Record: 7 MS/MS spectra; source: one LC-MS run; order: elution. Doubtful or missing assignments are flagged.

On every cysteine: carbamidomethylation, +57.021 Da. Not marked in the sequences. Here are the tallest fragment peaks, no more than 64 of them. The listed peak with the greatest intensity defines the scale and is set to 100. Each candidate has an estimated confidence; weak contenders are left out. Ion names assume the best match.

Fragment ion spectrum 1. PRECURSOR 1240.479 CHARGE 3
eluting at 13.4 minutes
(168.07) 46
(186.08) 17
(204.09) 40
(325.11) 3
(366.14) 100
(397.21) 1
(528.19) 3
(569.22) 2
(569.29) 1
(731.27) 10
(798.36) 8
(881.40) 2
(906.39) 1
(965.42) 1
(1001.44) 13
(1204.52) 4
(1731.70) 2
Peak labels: 168.07 = oxonium HexNAc-2H2O | 186.08 = oxonium HexNAc-H2O | 204.09 = oxonium HexNAc | 366.14 = oxonium HexHexNAc | 397.21 = y3 | 528.19 = oxonium Hex2HexNAc | 569.29 = y5 | 798.36 = Y0 | 1001.44 = Y1 | 1204.52 = Y2
Peptide call: NDTASYK with an N-glycan of about 2920 Da, composition not settled, taking the precursor as the M+1 isotope peak
Posterior probability: 90%
Alternatives: none found

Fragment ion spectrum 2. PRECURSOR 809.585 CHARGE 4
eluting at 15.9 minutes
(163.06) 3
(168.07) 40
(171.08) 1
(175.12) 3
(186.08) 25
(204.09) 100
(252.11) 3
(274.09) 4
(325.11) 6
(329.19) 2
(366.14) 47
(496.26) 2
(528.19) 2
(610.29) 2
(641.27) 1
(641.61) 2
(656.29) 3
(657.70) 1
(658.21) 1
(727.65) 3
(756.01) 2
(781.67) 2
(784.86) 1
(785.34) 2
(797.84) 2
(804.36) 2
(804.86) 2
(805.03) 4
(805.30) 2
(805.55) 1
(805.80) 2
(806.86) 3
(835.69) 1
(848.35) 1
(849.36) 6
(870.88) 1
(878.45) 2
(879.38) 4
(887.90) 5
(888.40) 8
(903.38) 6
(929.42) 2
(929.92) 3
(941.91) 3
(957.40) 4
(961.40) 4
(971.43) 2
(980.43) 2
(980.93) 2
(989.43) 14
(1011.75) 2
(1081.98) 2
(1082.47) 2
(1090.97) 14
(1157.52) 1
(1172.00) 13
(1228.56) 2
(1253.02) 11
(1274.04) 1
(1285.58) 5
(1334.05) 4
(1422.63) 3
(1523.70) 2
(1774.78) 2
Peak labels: 168.07 = oxonium HexNAc-2H2O | 175.12 = y1 | 186.08 = oxonium HexNAc-H2O | 204.09 = oxonium HexNAc | 252.11 = b2 | 366.14 = oxonium HexHexNAc | 496.26 = y4 | 528.19 = oxonium Hex2HexNAc | 656.29 = y5 | 727.65 = Y2+++ | 781.67 = Y3+++ | 785.34 = y6 | 835.69 = Y4+++ | 887.90 = Y0++ | 888.40 = Y0++ isotope | 989.43 = Y1++ | 1090.97 = Y2++ | 1157.52 = y9 | 1172.00 = Y3++ | 1228.56 = y10 | 1253.02 = Y4++ | 1285.58 = y11 | 1334.05 = Y5++ | 1422.63 = y12 | 1523.70 = y13 | 1774.78 = Y0
Peptide call: NHTHGACLVECPSHR, glycosylated (about 1461 Da of glycan, composition uncertain)
Posterior probability: 90%
Alternatives: none found

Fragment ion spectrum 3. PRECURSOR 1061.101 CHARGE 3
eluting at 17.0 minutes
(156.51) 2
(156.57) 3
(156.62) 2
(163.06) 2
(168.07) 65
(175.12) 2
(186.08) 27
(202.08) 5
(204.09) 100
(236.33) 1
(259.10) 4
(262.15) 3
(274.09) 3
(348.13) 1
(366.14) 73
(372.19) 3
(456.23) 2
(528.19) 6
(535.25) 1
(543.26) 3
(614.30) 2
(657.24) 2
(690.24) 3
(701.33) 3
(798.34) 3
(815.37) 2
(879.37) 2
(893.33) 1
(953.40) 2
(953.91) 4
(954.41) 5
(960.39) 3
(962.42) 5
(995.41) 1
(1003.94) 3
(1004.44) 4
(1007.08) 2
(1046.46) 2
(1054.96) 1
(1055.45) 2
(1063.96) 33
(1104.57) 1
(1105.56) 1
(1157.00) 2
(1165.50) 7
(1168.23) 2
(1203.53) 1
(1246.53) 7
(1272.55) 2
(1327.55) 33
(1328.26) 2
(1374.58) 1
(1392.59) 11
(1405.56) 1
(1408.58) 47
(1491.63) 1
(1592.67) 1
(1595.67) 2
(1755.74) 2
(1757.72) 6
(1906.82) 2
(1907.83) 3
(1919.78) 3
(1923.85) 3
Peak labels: 168.07 = oxonium HexNAc-2H2O | 175.12 = y1 | 186.08 = oxonium HexNAc-H2O | 202.08 = b2 | 204.09 = oxonium HexNAc | 259.10 = b3 | 262.15 = y2 | 366.14 = oxonium HexHexNAc | 372.19 = b4 | 456.23 = y4 | 528.19 = oxonium Hex2HexNAc | 535.25 = b5 | 543.26 = y5 | 614.30 = y6 | 701.33 = y7 | 815.37 = y8 | 962.42 = Y0++ | 1063.96 = Y1++ | 1165.50 = Y2++ | 1246.53 = Y3++ | 1327.55 = Y4++ | 1408.58 = Y5++ | 1923.85 = Y0
Peptide call: NSGLYTCQAN[+1257.4494]NSASGHSR
Posterior probability: 90%
Alternatives: none found
Mods: an N-glycan of composition HexNAc3Hex4 on N10 | Molecular formula: C123H197N31O65S | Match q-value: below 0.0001

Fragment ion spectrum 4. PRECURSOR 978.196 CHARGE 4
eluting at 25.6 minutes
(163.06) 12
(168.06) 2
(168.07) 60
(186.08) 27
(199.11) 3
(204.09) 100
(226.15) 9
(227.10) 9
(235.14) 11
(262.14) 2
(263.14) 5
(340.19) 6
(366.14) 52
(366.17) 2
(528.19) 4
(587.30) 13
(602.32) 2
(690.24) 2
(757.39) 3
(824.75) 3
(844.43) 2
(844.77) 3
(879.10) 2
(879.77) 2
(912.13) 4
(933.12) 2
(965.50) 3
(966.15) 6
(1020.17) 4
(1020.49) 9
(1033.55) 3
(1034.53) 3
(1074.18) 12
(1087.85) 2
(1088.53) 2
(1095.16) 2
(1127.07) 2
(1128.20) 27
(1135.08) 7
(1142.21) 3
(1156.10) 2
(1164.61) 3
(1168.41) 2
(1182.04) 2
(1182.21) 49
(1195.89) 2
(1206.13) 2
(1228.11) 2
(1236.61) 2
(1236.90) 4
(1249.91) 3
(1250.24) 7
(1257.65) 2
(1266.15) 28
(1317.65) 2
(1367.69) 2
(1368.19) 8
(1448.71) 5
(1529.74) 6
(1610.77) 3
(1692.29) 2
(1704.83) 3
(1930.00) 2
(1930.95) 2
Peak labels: 168.07 = oxonium HexNAc-2H2O | 186.08 = oxonium HexNAc-H2O | 199.11 = int(PE-CO) | 204.09 = oxonium HexNAc | 226.15 = int(PK) | 227.10 = int(PE) | 235.14 = a2 | 262.14 = y2 | 263.14 = b2 | 340.19 = int(PEL) | 366.14 = oxonium HexHexNAc | 528.19 = oxonium Hex2HexNAc | 587.30 = y5 | 602.32 = b5 | 844.43 = Y1+++ | 844.77 = Y1+++ isotope | 912.13 = Y2+++ | 966.15 = Y3+++ | 1020.17 = Y4+++ | 1020.49 = Y4+++ isotope | 1033.55 = y19++ | 1074.18 = Y5+++ | 1164.61 = Y0++ | 1266.15 = Y1++ | 1317.65 = y12 | 1367.69 = Y2++ | 1448.71 = Y3++ | 1529.74 = Y4++ | 1610.77 = Y5++
Peptide call: VYPELPKPSISSN[+1581.5551]NSKPVEDK
Posterior probability: 90%
Alternatives: none found
Mods: an N-glycan of composition HexNAc3Hex6 on N13 | Molecular formula: C163H265N29O80 | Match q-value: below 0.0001

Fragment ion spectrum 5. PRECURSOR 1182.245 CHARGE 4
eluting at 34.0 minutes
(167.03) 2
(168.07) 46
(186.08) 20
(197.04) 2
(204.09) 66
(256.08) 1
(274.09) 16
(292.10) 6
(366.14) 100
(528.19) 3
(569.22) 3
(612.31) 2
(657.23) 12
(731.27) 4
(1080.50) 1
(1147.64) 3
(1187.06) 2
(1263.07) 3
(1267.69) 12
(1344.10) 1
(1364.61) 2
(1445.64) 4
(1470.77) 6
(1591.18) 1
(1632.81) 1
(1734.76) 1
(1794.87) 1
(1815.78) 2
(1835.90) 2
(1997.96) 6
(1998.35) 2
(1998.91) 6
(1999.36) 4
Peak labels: none made
Peptide call: not identified

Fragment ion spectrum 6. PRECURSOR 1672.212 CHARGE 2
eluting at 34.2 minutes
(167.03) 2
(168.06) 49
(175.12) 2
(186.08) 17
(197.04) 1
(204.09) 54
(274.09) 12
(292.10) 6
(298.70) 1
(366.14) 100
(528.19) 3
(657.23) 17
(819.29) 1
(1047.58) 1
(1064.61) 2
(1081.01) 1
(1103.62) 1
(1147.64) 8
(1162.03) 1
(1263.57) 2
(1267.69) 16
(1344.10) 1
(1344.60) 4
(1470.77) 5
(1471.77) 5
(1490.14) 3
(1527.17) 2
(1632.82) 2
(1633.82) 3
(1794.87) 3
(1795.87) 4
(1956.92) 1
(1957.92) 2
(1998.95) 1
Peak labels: none made
Peptide call: unidentified

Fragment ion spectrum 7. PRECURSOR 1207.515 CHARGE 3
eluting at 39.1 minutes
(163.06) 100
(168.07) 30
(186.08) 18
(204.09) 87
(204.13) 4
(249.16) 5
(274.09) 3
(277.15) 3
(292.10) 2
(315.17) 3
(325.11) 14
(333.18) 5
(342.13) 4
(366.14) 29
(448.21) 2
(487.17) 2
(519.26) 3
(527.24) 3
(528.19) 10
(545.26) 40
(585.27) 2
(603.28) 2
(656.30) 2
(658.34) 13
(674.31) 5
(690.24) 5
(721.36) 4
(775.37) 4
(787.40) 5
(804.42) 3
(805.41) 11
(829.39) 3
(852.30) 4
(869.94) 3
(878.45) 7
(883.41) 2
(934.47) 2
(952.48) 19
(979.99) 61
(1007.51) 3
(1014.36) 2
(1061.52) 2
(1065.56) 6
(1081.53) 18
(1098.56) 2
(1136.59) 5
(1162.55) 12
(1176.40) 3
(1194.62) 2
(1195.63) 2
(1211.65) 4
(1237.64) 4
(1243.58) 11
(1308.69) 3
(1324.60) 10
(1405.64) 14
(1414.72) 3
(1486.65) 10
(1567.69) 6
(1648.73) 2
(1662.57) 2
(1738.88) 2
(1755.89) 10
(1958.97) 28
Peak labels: 168.07 = oxonium HexNAc-2H2O | 186.08 = oxonium HexNAc-H2O | 204.09 = oxonium HexNAc | 204.13 = y2 | 249.16 = a2 | 277.15 = b2 | 315.17 = y3-H2O | 333.18 = y3 | 342.13 = int(PDE) | 366.14 = oxonium HexHexNAc | 519.26 = b5 | 527.24 = y5-H2O | 528.19 = oxonium Hex2HexNAc | 545.26 = y5 | 603.28 = b6-NH3 | 658.34 = y6 | 674.31 = b7-NH3 | 721.36 = Y2+++ | 775.37 = Y3+++ | 787.40 = b8-NH3 | 804.42 = b8 | 805.41 = y7 | 829.39 = Y4+++ | 878.45 = Y0++ | 883.41 = Y5+++ | 934.47 = b9-NH3 | 952.48 = y8 | 979.99 = Y1++ | 1065.56 = y9 | 1081.53 = b10-NH3 | 1098.56 = b10 | 1136.59 = y10 | 1162.55 = Y3++ | 1194.62 = b11-NH3 | 1195.63 = b11-NH3 isotope | 1211.65 = b11 | 1237.64 = y11 | 1243.58 = Y4++ | 1308.69 = b12 | 1324.60 = Y5++ | 1755.89 = Y0 | 1958.97 = Y1
Peptide call: YLGNATAIFFLPDEGK plus an N-glycan near 1865 Da; its composition is open
Posterior probability: 90%
Alternatives: none found

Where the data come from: Proteins were digested with trypsin. Fragmentation mode: HCD.